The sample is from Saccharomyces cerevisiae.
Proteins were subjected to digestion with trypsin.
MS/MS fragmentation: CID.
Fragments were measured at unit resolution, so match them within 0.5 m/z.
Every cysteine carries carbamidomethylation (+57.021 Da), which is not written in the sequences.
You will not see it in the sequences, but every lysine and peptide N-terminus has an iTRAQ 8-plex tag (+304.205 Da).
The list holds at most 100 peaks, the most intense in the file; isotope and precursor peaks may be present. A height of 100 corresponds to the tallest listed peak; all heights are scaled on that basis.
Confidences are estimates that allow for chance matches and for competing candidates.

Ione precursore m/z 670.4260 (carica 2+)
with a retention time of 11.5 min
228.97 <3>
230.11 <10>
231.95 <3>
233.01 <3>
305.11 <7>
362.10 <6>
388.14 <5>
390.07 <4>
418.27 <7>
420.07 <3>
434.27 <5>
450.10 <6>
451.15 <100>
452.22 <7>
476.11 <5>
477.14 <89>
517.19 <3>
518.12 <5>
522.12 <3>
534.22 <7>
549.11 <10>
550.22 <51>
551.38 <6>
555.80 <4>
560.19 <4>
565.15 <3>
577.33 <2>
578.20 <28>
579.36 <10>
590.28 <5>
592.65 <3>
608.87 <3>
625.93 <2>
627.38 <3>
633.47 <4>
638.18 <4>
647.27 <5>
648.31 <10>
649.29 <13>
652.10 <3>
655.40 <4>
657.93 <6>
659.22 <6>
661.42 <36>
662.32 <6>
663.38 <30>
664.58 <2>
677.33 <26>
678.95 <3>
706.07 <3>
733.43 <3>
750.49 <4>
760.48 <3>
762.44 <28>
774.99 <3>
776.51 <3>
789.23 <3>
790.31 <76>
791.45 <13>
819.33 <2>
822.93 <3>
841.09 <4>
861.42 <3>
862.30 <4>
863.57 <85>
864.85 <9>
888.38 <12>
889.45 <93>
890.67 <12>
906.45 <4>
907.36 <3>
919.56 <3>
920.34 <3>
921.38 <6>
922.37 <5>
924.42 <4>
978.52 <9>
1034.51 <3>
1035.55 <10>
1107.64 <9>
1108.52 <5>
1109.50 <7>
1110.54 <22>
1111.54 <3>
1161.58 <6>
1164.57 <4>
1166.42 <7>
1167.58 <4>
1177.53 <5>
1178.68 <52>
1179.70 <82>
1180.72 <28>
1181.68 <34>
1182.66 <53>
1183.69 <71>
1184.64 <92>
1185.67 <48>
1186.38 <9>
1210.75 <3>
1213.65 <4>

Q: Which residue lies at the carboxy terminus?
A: That is lysine (K).

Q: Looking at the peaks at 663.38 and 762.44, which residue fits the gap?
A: Here the gap is 99.06, a match for valine (V) with its residue mass of 99.07.

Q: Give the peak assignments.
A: 451.15 = y1 +K, 663.38 = y3 +LV, 762.44 = y4 +V, 863.57 = y5 +T, 978.52 = y6 +D, 362.10 = b1 +G, 477.14 = b2 +D, 578.20 = b3 +T, 677.33 = b4 +V, 790.31 = b5 +L, 889.45 = b6 +V, 434.27 = y1-NH3, 560.19 = b3-H2O, 659.22 = b4-H2O, 649.29 = a4, 861.42 = a6, 550.22 = a3 or y2, 661.42 = parent-H2O++, 452.22 = y1 iso1, 579.36 = b3 iso1, 664.58 = y3 iso1, 791.45 = b5 iso1

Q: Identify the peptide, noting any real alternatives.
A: GDTVLVK
Reliability: 99%

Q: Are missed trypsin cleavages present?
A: None present.

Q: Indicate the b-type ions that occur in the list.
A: b1, b2, b3, b4, b5 and b6.